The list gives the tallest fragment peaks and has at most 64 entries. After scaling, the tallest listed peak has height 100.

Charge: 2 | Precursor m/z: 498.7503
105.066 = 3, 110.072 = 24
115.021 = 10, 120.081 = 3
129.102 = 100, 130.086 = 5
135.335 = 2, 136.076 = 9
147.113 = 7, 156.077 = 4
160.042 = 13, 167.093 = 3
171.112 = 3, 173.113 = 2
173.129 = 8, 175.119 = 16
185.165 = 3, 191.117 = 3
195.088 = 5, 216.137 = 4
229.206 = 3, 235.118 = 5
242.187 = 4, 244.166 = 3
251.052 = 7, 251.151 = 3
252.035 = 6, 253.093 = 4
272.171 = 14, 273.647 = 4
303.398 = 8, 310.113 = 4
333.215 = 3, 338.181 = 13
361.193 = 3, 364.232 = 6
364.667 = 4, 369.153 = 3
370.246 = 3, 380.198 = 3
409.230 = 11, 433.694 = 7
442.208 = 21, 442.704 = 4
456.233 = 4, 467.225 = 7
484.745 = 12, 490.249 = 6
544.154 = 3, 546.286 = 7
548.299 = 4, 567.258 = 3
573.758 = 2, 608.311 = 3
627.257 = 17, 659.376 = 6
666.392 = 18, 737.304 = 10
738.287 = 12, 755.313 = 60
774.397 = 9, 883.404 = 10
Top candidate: IKQC[Carbamidomethyl]EYR (very strong, 99%)
Mods: carbamidomethylation on C4
Theoretical neutral mass: 995.4859 Da
Precursor error: +0.2 ppm
Intensity explained: 34%
Residues whose order the peaks leave open: none
Annotation: 136.08 -> Imm-Y; 175.12 -> y1; 242.19 -> b2; 338.18 -> y2; 369.15 -> y5-H2O++; 370.25 -> b3; 433.69 -> y6-NH3++; 442.21 -> y6++; 467.23 -> y3; 627.26 -> y4; 737.30 -> y5-H2O; 738.29 -> y5-NH3; 755.31 -> y5; 883.40 -> y6

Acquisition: The proteins had been digested by trypsin. Fragmentation: HCD; instrument: Q Exactive.